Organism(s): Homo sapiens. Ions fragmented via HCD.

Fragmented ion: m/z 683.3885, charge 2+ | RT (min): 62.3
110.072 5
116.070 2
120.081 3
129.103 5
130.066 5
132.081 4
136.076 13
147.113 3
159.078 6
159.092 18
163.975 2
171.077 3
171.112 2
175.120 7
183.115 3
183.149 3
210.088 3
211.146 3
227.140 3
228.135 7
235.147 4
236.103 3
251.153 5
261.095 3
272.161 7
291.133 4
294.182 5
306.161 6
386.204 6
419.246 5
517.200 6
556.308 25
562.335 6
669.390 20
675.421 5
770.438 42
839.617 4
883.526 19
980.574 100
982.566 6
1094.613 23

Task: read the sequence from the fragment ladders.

The precursor has m/z 683.3885 and charge 2+, which gives a neutral mass of 1364.762 Da.

In the y series, reading runs from the C-terminus and begins at water plus a proton (19.018):
y1 175.120: +156.102 = R
y2 306.161: +131.041 = M
y3 419.246: +113.085 = L/I
y4 556.308: +137.062 = H
y5 669.390: +113.082 = L/I
y6 770.438: +101.048 = T
y7 883.526: +113.088 = L/I
y8 980.574: +97.048 = P
y9 1094.613: +114.039 = N
MH+ - last y ion: 271.16 = an open gap

b ladder from the N-terminus, baseline proton = 1.007:
b2 159.078: +158.071 = a gap that could be A + S, or G + T
b3 272.161: +113.083 = L/I
b4 386.204: +114.043 = N

Together the steps give (158.071 Da)LNPLTLHLMR, with each open stretch written as its mass. Read L as L or I.

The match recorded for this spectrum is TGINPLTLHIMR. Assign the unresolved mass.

- TG: calculated 158.069, observed 158.071
Peptide mass: 1364.760 Da (calculated).

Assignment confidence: 99%
Annotated peaks: 110.072 imm(H) | 159.078 b2 | 171.112 internal GI | 175.120 y1 | 183.149 internal PL-CO | 211.146 internal PL | 228.135 internal IN | 251.153 internal LH | 272.161 b3 | 306.161 y2 | 386.204 b4 | 419.246 y3 | 556.308 y4 | 562.335 internal PLTLH | 669.390 y5 | 675.421 internal PLTLHI | 770.438 y6 | 883.526 y7 | 980.574 y8 | 1094.613 y9